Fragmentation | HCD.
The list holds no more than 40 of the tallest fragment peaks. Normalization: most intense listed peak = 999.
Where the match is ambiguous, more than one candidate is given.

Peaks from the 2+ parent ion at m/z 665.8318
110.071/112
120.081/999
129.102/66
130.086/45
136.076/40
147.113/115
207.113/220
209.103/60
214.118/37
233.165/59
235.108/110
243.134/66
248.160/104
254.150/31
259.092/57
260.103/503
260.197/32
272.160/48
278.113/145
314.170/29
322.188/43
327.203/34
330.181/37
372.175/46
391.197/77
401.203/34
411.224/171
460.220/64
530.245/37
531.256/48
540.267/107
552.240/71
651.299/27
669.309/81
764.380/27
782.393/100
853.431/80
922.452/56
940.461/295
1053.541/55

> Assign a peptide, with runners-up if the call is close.
* (+43.01)-SFLSALEEYTK | secure, 99%

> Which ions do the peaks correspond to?
120.081 F immonium | 129.102 y1-H2O | 130.086 y1-NH3 | 136.076 Y immonium | 147.113 y1 | 243.134 LE internal | 248.160 y2 | 254.150 LSA-H2O internal | 259.092 EE internal | 260.103 b2-H2O | 272.160 LSA internal | 278.113 b2 | 314.170 ALE internal | 372.175 LEE internal | 391.197 b3 | 401.203 SALE internal | 411.224 y3 | 460.220 b4-H2O | 531.256 b5-H2O | 540.267 y4 | 651.299 y5-H2O | 669.309 y5 | 764.380 y6-H2O | 782.393 y6 | 853.431 y7 | 922.452 y8-H2O | 940.461 y8 | 1053.541 y9

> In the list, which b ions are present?
b2 and b3.

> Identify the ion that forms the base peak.
m/z 120.081 is due to F immonium, that is, the immonium ion of phenylalanine.

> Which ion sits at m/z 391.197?
mz=391.197; ion=b3; description=the first 3 residues (SFL), charge 1+

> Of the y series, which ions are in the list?
y1, y2, y3, y4, y5, y6, y7, y8 and y9.